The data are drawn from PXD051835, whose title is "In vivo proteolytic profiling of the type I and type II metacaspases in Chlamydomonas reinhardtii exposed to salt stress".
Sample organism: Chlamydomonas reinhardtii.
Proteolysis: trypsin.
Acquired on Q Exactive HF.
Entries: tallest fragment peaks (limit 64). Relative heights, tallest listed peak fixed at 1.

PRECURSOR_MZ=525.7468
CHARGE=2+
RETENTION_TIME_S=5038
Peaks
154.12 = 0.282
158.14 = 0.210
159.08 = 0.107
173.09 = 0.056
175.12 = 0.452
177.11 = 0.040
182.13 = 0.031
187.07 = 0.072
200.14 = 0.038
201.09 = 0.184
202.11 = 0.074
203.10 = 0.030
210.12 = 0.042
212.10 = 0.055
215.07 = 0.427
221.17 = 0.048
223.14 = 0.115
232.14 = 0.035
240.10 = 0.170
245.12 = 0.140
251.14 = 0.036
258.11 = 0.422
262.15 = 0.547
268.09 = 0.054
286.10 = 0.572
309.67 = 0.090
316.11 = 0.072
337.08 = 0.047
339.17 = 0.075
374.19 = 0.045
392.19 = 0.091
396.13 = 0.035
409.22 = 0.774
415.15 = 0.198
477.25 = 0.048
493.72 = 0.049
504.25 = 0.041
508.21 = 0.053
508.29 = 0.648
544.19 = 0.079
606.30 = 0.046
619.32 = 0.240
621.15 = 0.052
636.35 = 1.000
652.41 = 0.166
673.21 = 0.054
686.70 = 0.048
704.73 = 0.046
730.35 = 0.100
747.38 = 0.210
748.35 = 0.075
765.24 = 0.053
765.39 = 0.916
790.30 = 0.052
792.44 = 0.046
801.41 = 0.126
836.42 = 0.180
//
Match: [+42.0106]-GDAEQVFSR
Estimated confidence: very high, 99%
Formula: C44H67N13O17
Precursor error: +1.2 ppm
Share of listed intensity explained: 74%
Bond coverage: 7 of 8
Taxon: Chlamydomonas reinhardtii
Neutral mass: 1049.479 Da
Stretches of unproven order: G1-D2
Fragment ions: 173.09 (int AE-CO) | 175.12 (y1) | 187.07 (a2) | 201.09 (int AE) | 215.07 (b2) | 245.12 (y2-NH3) | 258.11 (a3) | 262.15 (y2) | 268.09 (b3-H2O) | 286.10 (b3) | 309.67 (y5-H2O^2) | 316.11 (int DAE) | 392.19 (y3-NH3) | 409.22 (y3) | 415.15 (b4) | 504.25 (int EQVF) | 508.29 (y4) | 619.32 (y5-NH3) | 636.35 (y5) | 747.38 (y6-H2O) | 765.39 (y6) | 836.42 (y7)